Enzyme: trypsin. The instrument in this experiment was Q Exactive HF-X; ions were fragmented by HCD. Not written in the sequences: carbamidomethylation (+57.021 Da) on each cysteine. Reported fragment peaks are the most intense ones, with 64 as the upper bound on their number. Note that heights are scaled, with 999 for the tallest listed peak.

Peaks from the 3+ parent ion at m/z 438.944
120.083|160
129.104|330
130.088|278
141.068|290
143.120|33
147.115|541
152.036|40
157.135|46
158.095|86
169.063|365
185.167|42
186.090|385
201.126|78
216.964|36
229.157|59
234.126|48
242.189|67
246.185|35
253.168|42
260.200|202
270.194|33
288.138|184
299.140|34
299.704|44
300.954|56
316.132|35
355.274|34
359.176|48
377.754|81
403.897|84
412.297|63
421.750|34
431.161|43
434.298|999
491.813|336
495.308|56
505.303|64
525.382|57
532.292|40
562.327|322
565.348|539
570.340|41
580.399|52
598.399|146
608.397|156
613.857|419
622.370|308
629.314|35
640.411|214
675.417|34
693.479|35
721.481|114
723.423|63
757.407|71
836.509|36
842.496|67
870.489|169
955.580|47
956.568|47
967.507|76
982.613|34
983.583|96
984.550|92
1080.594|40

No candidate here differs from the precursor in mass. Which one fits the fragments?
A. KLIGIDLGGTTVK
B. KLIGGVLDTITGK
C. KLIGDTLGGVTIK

KLIGIDLGGTTVK, candidate A. Matched fragment ions of the b and y series: 10 for A, 4 for B and 5 for C.

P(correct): 99%
Peak identities: y(1) (147.12); y(1)-H2O (129.10); y(6) (562.33); y(1)-NH3 (130.09); b(6) (640.41); b(2) (242.19); y(5) (505.30); b(4) (412.30); y(2)-NH3 (229.16); b(5) (525.38); y(2) (246.19); y(7) (675.42); b(3) (355.27)